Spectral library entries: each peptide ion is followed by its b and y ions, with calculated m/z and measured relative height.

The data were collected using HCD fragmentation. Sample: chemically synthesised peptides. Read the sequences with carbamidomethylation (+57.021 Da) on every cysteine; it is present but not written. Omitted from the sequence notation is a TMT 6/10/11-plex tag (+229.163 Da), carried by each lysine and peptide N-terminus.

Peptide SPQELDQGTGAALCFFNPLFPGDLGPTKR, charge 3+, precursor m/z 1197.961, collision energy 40
175.119: 16% [y1]
317.202: 36% [b1]
365.742: 3% [y4(2+)]
394.253: 4% [y5(2+)]
450.795: 39% [y6(2+)]
508.309: 2% [y7(2+)]
532.377: 4% [y2]
542.314: 22% [b3]
585.346: 21% [y9(2+)]
658.880: 10% [y10(2+)]
671.356: 55% [b4]
730.477: 8% [y4]
763.948: 14% [y12(2+)]
784.440: 45% [b5]
787.499: 17% [y5]
899.467: 71% [b6]
900.583: 83% [y6]
1015.610: 7% [y7]
1027.526: 34% [b7]
1072.631: 11% [y8]
1084.547: 23% [b8]
1169.684: 100% [y9]
1185.595: 12% [b9]
1242.616: 15% [b10]
1313.653: 29% [b11]
1316.752: 31% [y10]
1384.691: 32% [b12]
1429.836: 11% [y11]
1497.775: 12% [b13]
1526.889: 47% [y12]
1640.932: 10% [y13]
1657.805: 4% [b14]
1788.001: 6% [y14]

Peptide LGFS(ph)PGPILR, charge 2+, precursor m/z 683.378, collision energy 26
175.119: 17% [y1]
288.203: 3% [y2]
343.254: 7% [b1]
400.276: 3% [b2]
498.340: 7% [y4]
547.344: 3% [b3]
652.414: 100% [y6]
714.343: 7% [b4]
868.417: 3% [b6]
1023.502: 2% [y9]
1078.554: 2% [b8]
1191.638: 2% [b9]

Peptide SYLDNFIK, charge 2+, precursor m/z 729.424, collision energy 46
317.202: 100% [b1]
376.276: 63% [y1]
480.266: 63% [b2]
489.360: 23% [y2]
593.350: 21% [b3]
636.428: 11% [y3]
708.377: 87% [b4]
750.471: 9% [y4]
822.419: 36% [b5]
865.498: 3% [y5]
969.488: 6% [b6]
978.582: 1% [y6]

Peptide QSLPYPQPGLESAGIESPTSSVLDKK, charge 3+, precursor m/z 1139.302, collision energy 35
358.229: 18% [b1]
367.270: 28% [y2(2+)]
376.276: 29% [y1]
424.784: 2% [y3(2+)]
445.261: 45% [b2]
558.345: 87% [b3]
574.376: 2% [y6(2+)]
655.398: 10% [b4]
716.942: 24% [y9(2+)]
733.534: 45% [y2]
760.458: 20% [y10(2+)]
818.461: 100% [b5]
824.980: 12% [y11(2+)]
848.561: 17% [y3]
881.522: 4% [y12(2+)]
910.032: 9% [y13(2+)]
915.514: 4% [b6]
945.551: 7% [y14(2+)]
961.645: 16% [y4]
989.067: 6% [y15(2+)]
1043.572: 76% [b7]
1060.713: 7% [y5]
1138.641: 43% [y18(2+)]
1147.745: 10% [y6]
1187.167: 29% [y19(2+)]
1197.646: 6% [b9]
1234.777: 11% [y7]
1299.723: 9% [y21(2+)]
1310.731: 5% [b10]
1335.825: 7% [y8]
1429.781: 4% [y23(2+)]
1432.878: 37% [y9]
1439.773: 7% [b11]
1519.910: 22% [y10]
1648.952: 17% [y11]
1654.864: 3% [b14]
1819.058: 10% [y13]
1890.095: 5% [y14]

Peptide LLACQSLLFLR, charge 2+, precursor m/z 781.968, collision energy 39
175.119: 88% [y1]
288.203: 10% [y2]
343.254: 100% [b1]
435.271: 10% [y3]
456.338: 52% [b2]
527.375: 42% [b3]
548.355: 11% [y4]
687.406: 32% [b4]
748.472: 12% [y6]
815.465: 20% [b5]
876.530: 12% [y7]
902.497: 49% [b6]
1015.581: 39% [b7]
1036.561: 26% [y8]
1107.598: 58% [y9]
1128.665: 26% [b8]
1220.682: 68% [y10]
1275.733: 8% [b9]

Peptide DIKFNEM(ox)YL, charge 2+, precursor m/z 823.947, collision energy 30
295.165: 7% [y2]
345.197: 38% [b1]
442.201: 4% [y3]
458.281: 10% [b2]
481.807: 10% [b4(2+)]
538.829: 26% [b5(2+)]
603.350: 100% [b6(2+)]
676.868: 78% [b7(2+)]
758.400: 63% [b8(2+)]
962.608: 3% [b4]
1076.651: 4% [b5]
1189.612: 3% [y7]
1205.693: 5% [b6]
1302.697: 4% [y8]
1352.728: 1% [b7]

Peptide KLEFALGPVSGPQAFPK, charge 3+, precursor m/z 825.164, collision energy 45
237.168: 3% [y2(2+)]
294.218: 5% [b1(2+)]
350.760: 5% [b2(2+)]
376.276: 31% [y1]
415.281: 52% [b3(2+)]
473.328: 100% [y2]
488.815: 35% [b4(2+)]
524.334: 41% [b5(2+)]
580.876: 12% [b6(2+)]
587.428: 19% [b1]
609.387: 22% [b7(2+)]
620.397: 13% [y3]
657.913: 1% [b8(2+)]
691.434: 8% [y4]
700.512: 6% [b2]
829.555: 18% [b3]
916.545: 2% [y6]
973.567: 1% [y7]
976.623: 15% [b4]
1047.660: 15% [b5]
1160.744: 5% [b6]
1217.766: 7% [b7]

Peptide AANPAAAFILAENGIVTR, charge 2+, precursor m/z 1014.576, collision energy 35
175.119: 29% [y1]
276.167: 4% [y2]
301.207: 55% [b1]
372.244: 59% [b2]
375.235: 7% [y3]
486.287: 100% [b3]
488.319: 4% [y4]
583.340: 10% [b4]
654.377: 31% [b5]
659.383: 33% [y6]
725.414: 24% [b6]
796.451: 26% [b7]
859.463: 18% [y8]
943.520: 22% [b8]
972.547: 24% [y9]
1056.604: 23% [b9]
1085.631: 18% [y10]
1169.688: 15% [b10]
1232.700: 53% [y11]
1303.737: 34% [y12]
1369.768: 5% [b12]
1374.774: 34% [y13]
1445.811: 11% [y14]
1542.864: 87% [y15]
1656.907: 28% [y16]
1727.944: 20% [y17]
1854.032: 7% [b17]